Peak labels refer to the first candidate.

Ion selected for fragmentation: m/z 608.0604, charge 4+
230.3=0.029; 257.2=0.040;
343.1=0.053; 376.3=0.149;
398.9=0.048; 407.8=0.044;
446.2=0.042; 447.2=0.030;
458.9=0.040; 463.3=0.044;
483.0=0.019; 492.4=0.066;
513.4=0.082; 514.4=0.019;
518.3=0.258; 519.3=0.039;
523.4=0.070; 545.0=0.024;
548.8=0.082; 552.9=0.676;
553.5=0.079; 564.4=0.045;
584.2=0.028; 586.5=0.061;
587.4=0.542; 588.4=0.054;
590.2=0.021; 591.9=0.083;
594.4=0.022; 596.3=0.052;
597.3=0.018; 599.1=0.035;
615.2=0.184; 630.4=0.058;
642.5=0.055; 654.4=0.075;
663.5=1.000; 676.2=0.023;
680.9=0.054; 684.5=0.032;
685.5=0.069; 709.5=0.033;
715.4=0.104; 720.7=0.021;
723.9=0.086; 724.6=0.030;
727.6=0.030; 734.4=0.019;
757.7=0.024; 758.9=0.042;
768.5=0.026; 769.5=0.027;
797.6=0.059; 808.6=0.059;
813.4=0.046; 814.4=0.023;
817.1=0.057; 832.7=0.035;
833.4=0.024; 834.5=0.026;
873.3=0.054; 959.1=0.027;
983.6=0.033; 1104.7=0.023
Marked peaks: 376.3 y1 | 513.4 y2 | 514.4 y2 M+1 | 552.9 b7^2 | 587.4 b3 | 588.4 b3 M+1 | 615.2 y9^2 or y14^3 | 663.5 y10^2 | 685.5 y4 | 715.4 b10^2 | 734.4 b4 | 808.6 b12^2 | 959.1 b15^2 | 1104.7 b7
Top candidate: [TMT6plex]-LEDFRVDPPMGEEGN[Deamidated]HK[TMT6plex] (prob. 0.90)
PTMs: a TMT 6/10/11-plex tag on the N-terminus, deamidation on N15 and a TMT 6/10/11-plex tag on K17; Molecular formula: C100[13C]8H167N25[15N]2O34S; Monoisotopic mass: 2428.2099 Da; Precursor error: +1.1 ppm; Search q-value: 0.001; Source protein: La-related protein 1 (LARP1, Q6PKG0); Residues: 1021-1037; Organism: Homo sapiens; Neutral mass: 2428.212 Da; Residues whose order the peaks leave open: L1-D3, R5-D7, P8-M10, G11-E12, G14-N15

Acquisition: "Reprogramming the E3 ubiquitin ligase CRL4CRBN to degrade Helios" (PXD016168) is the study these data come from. The sample under study is from Homo sapiens. The sample: run type: fraction series; strain: Jurkat; material: cells; health: T-cell acute lymphoblastic leukemia cell line; time: 4 hours; tmt channels: vehicle (DMSO) x3, ALV1 1 µM, ALV2 1 µM; fraction: 17. The enzyme used for digestion was trypsin. Acquired on Orbitrap Fusion Lumos with CID. Fragment m/z values are accurate only to about 0.5.